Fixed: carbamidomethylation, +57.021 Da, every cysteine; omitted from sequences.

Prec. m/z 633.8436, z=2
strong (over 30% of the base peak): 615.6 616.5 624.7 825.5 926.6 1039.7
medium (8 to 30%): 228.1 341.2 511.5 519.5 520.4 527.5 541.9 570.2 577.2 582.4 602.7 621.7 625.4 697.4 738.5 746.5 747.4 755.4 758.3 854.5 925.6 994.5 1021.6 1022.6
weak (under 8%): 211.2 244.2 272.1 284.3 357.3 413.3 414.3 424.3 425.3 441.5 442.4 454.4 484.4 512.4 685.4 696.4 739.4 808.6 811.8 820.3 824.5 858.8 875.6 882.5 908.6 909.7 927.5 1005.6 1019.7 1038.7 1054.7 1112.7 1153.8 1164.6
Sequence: LNLTQDQLGEK[+8.0142] - confident, 99%
Molecular formula: C47[13C]6H91N13[15N]2O20 | Error: +1.6 ppm | Share of listed intensity explained: 52% | Backbone bonds with an ion: 8 of 10 | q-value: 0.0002 | Observed mass: 1265.673 Da
Labelled peaks:
- y2, 284.3
- y4, 454.4
- y5, 582.4
- y6, 697.4
- y7, 825.5
- y7^2, 413.3
- y8, 926.6
- y9, 1039.7
- y9^2, 520.4
- b2, 228.1
- b4, 442.4
- b5, 570.2
- b6, 685.4
- b10, 1112.7
- y9-H2O, 1021.6
- y9-NH3, 1022.6
- y9-H2O^2, 511.5
- b2-NH3, 211.2
- b4-H2O, 424.3
- b4-NH3, 425.3
- y3 or b3, 341.2
- p-H2O^2, 624.7
- y8+i, 927.5

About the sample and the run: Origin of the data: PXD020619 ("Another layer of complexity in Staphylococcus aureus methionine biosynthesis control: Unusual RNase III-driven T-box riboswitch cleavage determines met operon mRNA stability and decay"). The specimen is from Staphylococcus aureus subsp. aureus str. Newman. Digestion of the proteins employed trypsin. MS2 resolution: low (0.5 m/z tolerance).